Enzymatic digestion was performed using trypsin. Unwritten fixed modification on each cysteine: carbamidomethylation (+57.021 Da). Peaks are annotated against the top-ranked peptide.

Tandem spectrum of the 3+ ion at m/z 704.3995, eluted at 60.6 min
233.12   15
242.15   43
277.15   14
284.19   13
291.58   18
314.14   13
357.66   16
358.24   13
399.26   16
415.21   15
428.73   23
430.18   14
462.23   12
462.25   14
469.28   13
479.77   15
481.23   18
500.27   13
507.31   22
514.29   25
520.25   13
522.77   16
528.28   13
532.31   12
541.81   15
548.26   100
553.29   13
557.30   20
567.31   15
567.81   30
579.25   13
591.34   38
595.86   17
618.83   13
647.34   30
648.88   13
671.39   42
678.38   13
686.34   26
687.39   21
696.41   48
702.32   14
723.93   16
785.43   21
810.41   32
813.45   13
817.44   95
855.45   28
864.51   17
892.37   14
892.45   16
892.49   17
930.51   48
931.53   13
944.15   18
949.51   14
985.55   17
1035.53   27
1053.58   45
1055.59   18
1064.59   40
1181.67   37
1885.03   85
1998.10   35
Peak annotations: y6 = 548.26 | y7 +V = 647.34 | y9 +LG = 817.44 | y10 +I = 930.51 | y14^2+ = 671.39 | y18^2+ = 892.49 | y19 +T = 1885.03 | y20 +L = 1998.10 | b4 = 399.26 | b9 = 985.55 | b10^2+ +P = 541.81 | b11 +V = 1181.67 | b11^2+ = 591.34 | y8-H2O = 686.34 | b10-H2O = 1064.59 | b14-H2O^2+ = 723.93 | internal-LTAE = 415.21 | internal-EELK = 500.27
Plausible peptides:
1. LLTAEELKSPVILGVSEGAGK: 0.99
Error: -5.6 ppm | Intensity explained: 44% | Cleavages seen: 11 of 20 | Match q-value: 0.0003